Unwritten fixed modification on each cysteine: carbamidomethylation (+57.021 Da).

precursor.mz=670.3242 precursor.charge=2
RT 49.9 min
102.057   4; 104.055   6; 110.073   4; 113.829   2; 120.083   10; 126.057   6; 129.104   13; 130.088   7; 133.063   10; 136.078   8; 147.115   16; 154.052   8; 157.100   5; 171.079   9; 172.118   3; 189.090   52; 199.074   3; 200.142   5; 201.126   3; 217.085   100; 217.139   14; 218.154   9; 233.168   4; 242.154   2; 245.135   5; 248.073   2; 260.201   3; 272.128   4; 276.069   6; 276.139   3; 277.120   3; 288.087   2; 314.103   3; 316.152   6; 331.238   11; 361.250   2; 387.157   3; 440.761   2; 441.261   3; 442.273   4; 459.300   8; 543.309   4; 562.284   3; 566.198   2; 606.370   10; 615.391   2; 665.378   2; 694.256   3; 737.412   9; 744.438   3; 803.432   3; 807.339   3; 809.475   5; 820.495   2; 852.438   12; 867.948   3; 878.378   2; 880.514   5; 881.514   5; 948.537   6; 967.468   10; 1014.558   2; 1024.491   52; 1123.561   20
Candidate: SEVGDDMFQLAK
Estimated confidence: 99%
PTMs: none
Chemical formula: C57H90N14O21S
Calculated mass: 1338.6126 Da
Intensity explained: 72%
Cleavages seen: 10 of 11
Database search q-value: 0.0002
Taxon: Carnobacterium divergens
Order not shown by the fragments: S1-E2
Marked peaks:
102.057  imm. E
104.055  imm. M
120.083  imm. F
129.104  y1-H2O
130.088  y1-NH3
147.115  y1
157.100  VG internal
189.090  a2
199.074  b2-H2O
200.142  y2-H2O
201.126  y2-NH3
217.085  b2
218.154  y2
242.154  QL internal
272.128  VGD internal
276.139  FQ internal
288.087  GDD internal
316.152  b3
331.238  y3
387.157  VGDD internal
442.273  y4-NH3
459.300  y4
562.284  y10^2
606.370  y5
737.412  y6
852.438  y7
967.468  y8
1024.491  y9
1123.561  y10

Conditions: Cleaved with trypsin. Peptides were fragmented with HCD and the spectra were recorded on Q Exactive HF-X.